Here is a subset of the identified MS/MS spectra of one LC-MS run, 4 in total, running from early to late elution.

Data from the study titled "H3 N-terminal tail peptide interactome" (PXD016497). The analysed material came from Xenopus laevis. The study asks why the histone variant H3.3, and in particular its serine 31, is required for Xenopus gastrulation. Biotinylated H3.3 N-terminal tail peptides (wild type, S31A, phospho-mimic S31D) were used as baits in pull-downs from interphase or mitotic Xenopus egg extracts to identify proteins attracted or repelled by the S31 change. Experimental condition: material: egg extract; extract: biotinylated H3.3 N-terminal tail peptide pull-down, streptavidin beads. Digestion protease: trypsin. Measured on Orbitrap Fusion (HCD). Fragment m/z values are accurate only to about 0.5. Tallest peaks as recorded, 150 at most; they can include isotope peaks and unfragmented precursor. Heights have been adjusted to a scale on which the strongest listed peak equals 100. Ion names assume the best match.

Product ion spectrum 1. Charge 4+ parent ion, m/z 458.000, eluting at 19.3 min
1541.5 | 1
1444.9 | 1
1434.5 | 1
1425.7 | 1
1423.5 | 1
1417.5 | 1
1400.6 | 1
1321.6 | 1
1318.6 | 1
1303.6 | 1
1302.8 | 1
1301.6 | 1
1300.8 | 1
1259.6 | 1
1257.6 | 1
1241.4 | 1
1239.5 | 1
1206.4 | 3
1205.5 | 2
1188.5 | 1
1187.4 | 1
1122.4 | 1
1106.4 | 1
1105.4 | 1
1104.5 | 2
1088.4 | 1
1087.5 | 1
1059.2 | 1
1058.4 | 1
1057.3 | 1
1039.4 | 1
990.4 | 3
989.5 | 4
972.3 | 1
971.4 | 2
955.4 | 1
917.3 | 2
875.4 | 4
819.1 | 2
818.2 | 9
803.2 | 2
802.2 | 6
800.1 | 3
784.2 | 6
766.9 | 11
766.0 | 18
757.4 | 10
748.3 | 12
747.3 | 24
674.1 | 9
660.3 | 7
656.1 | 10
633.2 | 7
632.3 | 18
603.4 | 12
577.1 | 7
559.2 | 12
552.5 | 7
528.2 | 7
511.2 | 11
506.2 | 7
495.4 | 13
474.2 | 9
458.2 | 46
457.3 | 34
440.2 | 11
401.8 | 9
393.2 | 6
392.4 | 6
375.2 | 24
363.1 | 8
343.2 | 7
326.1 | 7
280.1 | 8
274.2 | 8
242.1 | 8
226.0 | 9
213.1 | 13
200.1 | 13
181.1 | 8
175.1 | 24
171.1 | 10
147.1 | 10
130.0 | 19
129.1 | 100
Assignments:
- 175.1: y1
- 274.2: y2
- 375.2: y3
- 474.2: y4
- 632.3: y6
- 747.3: y7
- 875.4: y8
- 989.5: y9
- 495.4: y9++
- 1104.5: y10
- 603.4: y11++
- 660.3: y12++
- 440.2: y12+++
- 766.0: y14++
- 171.1: b2
- 511.2: b5
- 363.1: b7++ or y10-H2O+++
- 757.4: y14-NH3++ or y14-H2O++
- 633.2: y6 isotope
- 748.3: y7 isotope
- 990.4: y9 isotope
- 1105.4: y10 isotope
Best hit: VAKPDITDNKDGTVTVR
Certainty: secure, 99%
Modifications: none | Chemical formula: C77H133N23O28 | Calculated mass: 1827.9690 Da | Explained intensity: 36% | Stretches of unproven order: V1-A2, P4-D5, G12-T13

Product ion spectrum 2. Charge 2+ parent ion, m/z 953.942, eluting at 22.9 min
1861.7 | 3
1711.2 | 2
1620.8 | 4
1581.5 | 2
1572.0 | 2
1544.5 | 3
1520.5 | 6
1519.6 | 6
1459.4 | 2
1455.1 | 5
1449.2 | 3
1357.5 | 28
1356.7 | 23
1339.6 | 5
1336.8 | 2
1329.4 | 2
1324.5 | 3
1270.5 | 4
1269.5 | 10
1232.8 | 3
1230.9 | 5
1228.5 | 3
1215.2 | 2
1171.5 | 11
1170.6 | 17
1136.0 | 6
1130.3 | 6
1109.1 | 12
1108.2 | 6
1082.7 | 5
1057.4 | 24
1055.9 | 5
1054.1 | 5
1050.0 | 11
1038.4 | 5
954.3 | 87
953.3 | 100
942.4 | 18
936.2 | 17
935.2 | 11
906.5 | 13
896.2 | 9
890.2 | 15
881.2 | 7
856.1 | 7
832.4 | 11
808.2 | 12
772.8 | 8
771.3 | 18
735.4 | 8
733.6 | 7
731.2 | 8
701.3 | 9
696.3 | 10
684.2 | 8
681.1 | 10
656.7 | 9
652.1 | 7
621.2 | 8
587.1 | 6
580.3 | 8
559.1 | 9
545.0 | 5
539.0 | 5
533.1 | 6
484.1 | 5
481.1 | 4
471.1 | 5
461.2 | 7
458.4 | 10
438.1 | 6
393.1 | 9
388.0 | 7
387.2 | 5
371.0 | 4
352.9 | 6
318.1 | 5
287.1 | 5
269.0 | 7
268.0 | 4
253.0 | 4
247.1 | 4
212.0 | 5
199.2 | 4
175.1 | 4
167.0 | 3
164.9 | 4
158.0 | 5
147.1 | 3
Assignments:
- 147.1: y1
- 458.4: y4
- 587.1: y5
- 771.3: y7
- 942.4: y9
- 1057.4: y10
- 1170.6: y11
- 1269.5: y12
- 1356.7: y13
- 1620.8: y15
- 287.1: b3
- 388.0: b4
- 1339.6: y13-NH3
- 269.0: b3-H2O
- 533.1: b5-H2O
- 621.2: b6-NH3
- 832.4: b8-H2O
- 1171.5: y11 isotope
- 1270.5: y12 isotope
Best hit: GTQTYSVLDGNPSESHSK
Certainty: secure, 99%
Modifications: none | Chemical formula: C79H123N23O32 | Calculated mass: 1905.8704 Da | Explained intensity: 24% | Stretches of unproven order: G1-Q3, G10-N11, P12-S13, S15-S17

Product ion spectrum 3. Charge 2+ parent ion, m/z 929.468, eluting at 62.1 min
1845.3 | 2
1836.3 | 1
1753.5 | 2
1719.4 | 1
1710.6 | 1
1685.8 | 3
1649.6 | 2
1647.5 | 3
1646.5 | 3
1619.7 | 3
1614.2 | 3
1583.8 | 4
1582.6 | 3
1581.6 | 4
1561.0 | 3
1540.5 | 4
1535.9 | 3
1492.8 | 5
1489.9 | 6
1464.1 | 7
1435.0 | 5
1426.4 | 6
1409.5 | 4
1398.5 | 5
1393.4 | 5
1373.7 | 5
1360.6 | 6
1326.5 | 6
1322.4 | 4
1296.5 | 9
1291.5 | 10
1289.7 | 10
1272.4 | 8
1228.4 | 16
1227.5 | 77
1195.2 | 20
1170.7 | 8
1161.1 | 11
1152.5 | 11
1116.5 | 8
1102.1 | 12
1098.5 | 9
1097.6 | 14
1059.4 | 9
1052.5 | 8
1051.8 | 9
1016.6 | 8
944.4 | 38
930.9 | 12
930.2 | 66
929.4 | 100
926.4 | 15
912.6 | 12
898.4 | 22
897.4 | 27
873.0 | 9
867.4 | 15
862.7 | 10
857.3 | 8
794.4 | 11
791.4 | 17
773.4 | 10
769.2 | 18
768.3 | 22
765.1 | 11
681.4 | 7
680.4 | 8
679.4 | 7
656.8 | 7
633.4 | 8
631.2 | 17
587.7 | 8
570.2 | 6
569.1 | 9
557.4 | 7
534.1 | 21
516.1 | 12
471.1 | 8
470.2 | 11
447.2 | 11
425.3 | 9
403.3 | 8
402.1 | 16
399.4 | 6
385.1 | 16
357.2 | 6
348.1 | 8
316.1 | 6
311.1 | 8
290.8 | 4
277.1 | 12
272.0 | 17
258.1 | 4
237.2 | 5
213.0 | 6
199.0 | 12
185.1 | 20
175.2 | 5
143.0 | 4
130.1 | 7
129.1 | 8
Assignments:
- 175.2: y1
- 402.1: y3
- 631.2: y5
- 768.3: y6
- 867.4: y7
- 1289.7: y10
- 1360.6: y11
- 873.0: y15++
- 213.0: b2
- 385.1: b4
- 1227.5: b11
- 272.0: y2-NH3
- 185.1: a2
- 357.2: a4
- 470.2: a5
- 1228.4: b11 isotope
Best hit: IVGDLAQFM(ox)VHNDLNR
Certainty: secure, 99%
Modifications: oxidation on M9 | Chemical formula: C80H128N24O25S | Calculated mass: 1856.9203 Da | Explained intensity: 24% | Stretches of unproven order: G3-D4, Q7-M9, N12-D13, L14-N15

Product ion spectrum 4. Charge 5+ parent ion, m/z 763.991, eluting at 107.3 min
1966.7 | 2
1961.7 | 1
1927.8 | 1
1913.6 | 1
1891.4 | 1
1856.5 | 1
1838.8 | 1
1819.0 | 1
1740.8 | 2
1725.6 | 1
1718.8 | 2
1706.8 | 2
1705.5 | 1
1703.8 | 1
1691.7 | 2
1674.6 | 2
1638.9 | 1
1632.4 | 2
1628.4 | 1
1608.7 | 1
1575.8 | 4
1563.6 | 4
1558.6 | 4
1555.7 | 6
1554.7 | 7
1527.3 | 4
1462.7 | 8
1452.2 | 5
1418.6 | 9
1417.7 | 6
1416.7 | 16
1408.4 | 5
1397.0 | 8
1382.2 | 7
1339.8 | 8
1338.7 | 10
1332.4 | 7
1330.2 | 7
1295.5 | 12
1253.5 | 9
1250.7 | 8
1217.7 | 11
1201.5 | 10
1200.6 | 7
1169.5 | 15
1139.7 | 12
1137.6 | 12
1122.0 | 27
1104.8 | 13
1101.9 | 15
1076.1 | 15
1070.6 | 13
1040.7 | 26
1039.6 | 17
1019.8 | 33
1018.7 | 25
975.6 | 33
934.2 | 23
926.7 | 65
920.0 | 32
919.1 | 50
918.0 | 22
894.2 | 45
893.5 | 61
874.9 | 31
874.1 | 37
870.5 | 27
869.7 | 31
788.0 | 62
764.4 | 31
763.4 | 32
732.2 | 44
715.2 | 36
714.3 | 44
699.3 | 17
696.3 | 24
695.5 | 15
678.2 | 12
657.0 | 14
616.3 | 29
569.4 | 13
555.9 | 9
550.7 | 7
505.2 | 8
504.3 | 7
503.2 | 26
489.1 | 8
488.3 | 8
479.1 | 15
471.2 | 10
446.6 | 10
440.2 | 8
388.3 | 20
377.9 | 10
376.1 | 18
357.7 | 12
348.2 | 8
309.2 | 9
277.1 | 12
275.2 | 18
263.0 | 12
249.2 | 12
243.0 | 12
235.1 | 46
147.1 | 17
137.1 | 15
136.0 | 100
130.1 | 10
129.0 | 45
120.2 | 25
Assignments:
- 147.1: y1
- 275.2: y2
- 388.3: y3
- 503.2: y4
- 616.3: y5
- 446.6: y7++
- 1039.6: y8
- 1253.5: y10
- 1416.7: y11
- 919.1: y14++
- 1122.0: y17++
- 263.0: b2
- 377.9: b3
- 696.3: b13++
- 788.0: b15++
- 869.7: b16++
- 1200.6: b21++
- 893.5: b23+++
- 926.7: b24+++
- 1462.7: b25++
- 975.6: b25+++
- 1527.3: b26++
- 129.0: y1-H2O
- 488.3: b4-H2O
- 235.1: a2
- 1018.7: b26+++ or b9
- 120.2: imm F
- 136.0: imm Y
- 504.3: y4 isotope
- 1417.7: y11 isotope
Best hit: YVDQGGNKRPGAFAIYLEPWHYDVFEFLDLKK
Certainty: secure, 98%
Modifications: none | Chemical formula: C182H259N43O48 | Calculated mass: 3814.9148 Da | Explained intensity: 46% | Stretches of unproven order: Y1-V2, Q4-F13, A14-I15, L17-E18, P19-H21